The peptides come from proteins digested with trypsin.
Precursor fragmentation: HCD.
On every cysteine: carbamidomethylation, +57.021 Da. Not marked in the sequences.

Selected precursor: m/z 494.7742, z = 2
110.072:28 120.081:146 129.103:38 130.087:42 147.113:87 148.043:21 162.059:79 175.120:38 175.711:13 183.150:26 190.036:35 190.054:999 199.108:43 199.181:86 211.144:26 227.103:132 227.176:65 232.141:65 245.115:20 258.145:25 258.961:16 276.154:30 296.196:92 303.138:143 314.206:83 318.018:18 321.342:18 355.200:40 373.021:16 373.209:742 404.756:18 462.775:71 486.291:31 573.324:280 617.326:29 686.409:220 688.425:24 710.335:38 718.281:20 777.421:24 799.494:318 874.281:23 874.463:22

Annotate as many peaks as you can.
b1 (190.054); y3 (373.209); y7 (799.494); y5 (573.324); y6 (686.409); b2 (303.138); internal-PE (227.103); internal-LLS-H2O (296.196); y1 (147.113); internal-LL-CO (199.181); internal-LLS (314.206); a1 (162.059); p-CH4SO²⁺ (462.775); internal-LL (227.176); internal-PE-CO (199.108); y1-NH3 (130.087); y3-H2O (355.200); y1-H2O (129.103); y4 (486.291); y2 (276.154); internal-LP-CO (183.150); internal-LP (211.144); y2-H2O (258.145)

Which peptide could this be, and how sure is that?
[+42.0106]-M[+15.9949]LLSLPEK (99%)

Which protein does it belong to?
Cell cycle and apoptosis regulator protein 2 (CCAR2, Q8N163), residues 559 to 566.

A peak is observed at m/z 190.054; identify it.
m/z 190.054 corresponds to b1, i.e. the first residue (M), charge 1+.

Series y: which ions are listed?
y1, y2, y3, y4, y5, y6 and y7.

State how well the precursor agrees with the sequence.
The theoretical value, m/z 494.7728, yields a relative error of +2.8 ppm.